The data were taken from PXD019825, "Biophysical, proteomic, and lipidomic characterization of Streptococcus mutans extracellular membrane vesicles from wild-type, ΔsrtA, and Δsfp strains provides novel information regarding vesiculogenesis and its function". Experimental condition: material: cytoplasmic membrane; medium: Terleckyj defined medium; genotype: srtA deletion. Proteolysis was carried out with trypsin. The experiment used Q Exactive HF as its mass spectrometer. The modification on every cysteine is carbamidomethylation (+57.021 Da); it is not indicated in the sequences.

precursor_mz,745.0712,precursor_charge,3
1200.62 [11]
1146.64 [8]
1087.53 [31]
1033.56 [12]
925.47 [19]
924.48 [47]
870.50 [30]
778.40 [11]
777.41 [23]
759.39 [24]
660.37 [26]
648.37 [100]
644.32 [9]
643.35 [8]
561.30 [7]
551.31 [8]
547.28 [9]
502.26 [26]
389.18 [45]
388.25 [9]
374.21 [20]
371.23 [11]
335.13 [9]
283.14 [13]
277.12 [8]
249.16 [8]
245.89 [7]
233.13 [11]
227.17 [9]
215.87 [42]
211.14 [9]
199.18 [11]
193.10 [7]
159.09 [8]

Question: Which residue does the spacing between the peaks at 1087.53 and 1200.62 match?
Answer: Gap: 113.09 | Match: leucine or isoleucine (L/I) | Residue mass: 113.08

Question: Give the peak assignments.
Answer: 199.18 (a2); 211.14 (int(PL)); 227.17 (b2); 277.12 (int(FE)); 335.13 (int(GYN)); 371.23 (y3-NH3); 388.25 (y3); 389.18 (int(PYQ)); 502.26 (int(PYQL)); 551.31 (y4); 561.30 (b5); 643.35 (b6-NH3); 648.37 (y5); 660.37 (b6); 759.39 (y6-H2O); 777.41 (y6); 778.40 (y12-H2O++); 870.50 (b8); 924.48 (y7); 1033.56 (b9); 1087.53 (y8); 1146.64 (b10); 1200.62 (y9)

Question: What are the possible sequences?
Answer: LLGYNVPLYIYFEPYQLK (0.99)

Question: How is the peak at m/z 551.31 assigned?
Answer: You are looking at y4 at m/z 551.31, which corresponds to the last 4 residues (YQLK), charge 1+.